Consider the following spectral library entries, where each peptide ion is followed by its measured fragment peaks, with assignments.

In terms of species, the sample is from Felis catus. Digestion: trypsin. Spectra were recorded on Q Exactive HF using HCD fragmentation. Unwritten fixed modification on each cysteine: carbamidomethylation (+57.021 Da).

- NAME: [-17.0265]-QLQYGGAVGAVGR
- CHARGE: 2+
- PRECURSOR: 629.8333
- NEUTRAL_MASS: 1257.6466
101.07|669 (immonium Q)
104.05|167
110.07|612
120.08|912
122.61|133
129.07|181 (internal-GA)
129.10|598
132.89|124
136.08|999 (immonium Y)
138.75|105
141.10|125
147.11|211
157.13|180
159.09|202
175.12|581 (y1)
185.17|135
197.13|247 (a2)
200.10|180
225.12|172 (b2)
353.18|900 (b3)
459.27|227 (y5)
556.68|132
558.34|200 (y6)
732.42|154
743.41|563 (y9)
906.49|180 (y10)
Posterior probability: 99%

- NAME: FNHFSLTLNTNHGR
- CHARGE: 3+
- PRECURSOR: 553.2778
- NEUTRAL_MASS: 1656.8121
120.08|938 (immonium F)
129.10|90
136.08|66
158.09|54 (y1-NH3)
170.09|189
171.08|67
173.13|209
175.12|274 (y1)
185.10|134 (y3++)
187.14|226
212.12|70
216.10|90 (internal-NT)
217.10|237 (internal-FS-H2O)
218.10|164
225.10|167
232.14|429 (y2)
235.08|151
235.11|57 (internal-FS)
245.09|138 (b2-NH3)
246.09|52
252.11|198 (internal-NH)
257.14|236 (internal-HF-CO)
262.12|56 (b2)
272.17|741
280.10|52
285.13|347 (internal-HF)
302.17|67 (internal-SLT)
324.15|53
330.18|57
352.17|83 (y3-NH3)
354.16|85 (internal-HFS-H2O)
364.14|63
369.20|456 (y3)
372.17|58 (internal-HFS)
381.17|247 (b3-H2O)
382.15|306 (b3-NH3)
399.18|616 (b3)
466.21|74 (y4-NH3)
483.24|478 (y4)
518.25|69 (a4)
529.22|57 (b4-NH3)
546.24|157 (b4)
567.26|160 (y5-NH3)
568.28|136
584.29|624 (y5)
598.24|55
615.26|56 (b5-H2O)
616.25|78 (b5-NH3)
633.27|213 (b5)
664.28|139
665.30|77
680.32|56 (y6-H2O)
681.30|531 (y6-NH3)
682.32|226
698.33|999 (y6)
709.30|174
730.36|71
746.36|86 (b6)
794.38|237 (y7-NH3)
811.40|389
829.40|166 (b7-H2O)
861.40|59
895.42|72
912.46|227 (y8)
Posterior probability: 99%